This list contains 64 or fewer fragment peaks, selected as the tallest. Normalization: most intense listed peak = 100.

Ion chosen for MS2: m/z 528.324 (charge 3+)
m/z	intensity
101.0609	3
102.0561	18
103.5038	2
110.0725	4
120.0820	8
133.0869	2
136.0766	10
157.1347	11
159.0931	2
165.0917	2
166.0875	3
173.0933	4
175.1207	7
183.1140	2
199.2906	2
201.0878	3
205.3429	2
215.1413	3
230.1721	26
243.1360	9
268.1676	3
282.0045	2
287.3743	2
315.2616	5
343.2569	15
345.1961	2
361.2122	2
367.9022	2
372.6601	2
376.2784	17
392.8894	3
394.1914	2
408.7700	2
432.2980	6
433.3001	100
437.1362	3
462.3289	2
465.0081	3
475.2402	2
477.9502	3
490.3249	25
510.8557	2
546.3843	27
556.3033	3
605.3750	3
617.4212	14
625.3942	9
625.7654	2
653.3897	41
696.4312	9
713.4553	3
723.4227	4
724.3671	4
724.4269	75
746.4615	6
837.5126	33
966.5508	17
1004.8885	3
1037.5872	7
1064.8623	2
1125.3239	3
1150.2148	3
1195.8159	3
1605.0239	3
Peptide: (+229.16)-IFYALEAIGK(+229.16)
Confidence: 99%
Matched intensity: 80%
Backbone bonds with an ion: 9 of 9
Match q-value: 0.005
Organism: Cupriavidus necator
Precursor neutral mass: 1581.950 Da
Ion assignments:
mz,ion
433.30,y2
724.43,b4
653.39,b3
837.51,b5
546.38,y3
230.17,cleaved tag
490.32,b2
102.06,E immonium
966.55,b6
376.28,y1
343.26,b1
617.42,y4
136.08,Y immonium
696.43,a4
243.14,internal-LE
625.39,a3
120.08,F immonium
1037.59,b7
746.46,y5
315.26,a1
173.09,internal-EA-CO
201.09,internal-EA
215.14,internal-LE-CO
462.33,a2

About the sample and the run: Derived from Cupriavidus necator H16. Sample conditions: strain: H16; material: cells. Enzymatic digestion was performed using trypsin. The data come from Q Exactive. Fragments with a clear isotope pattern were recalculated as singly charged ions.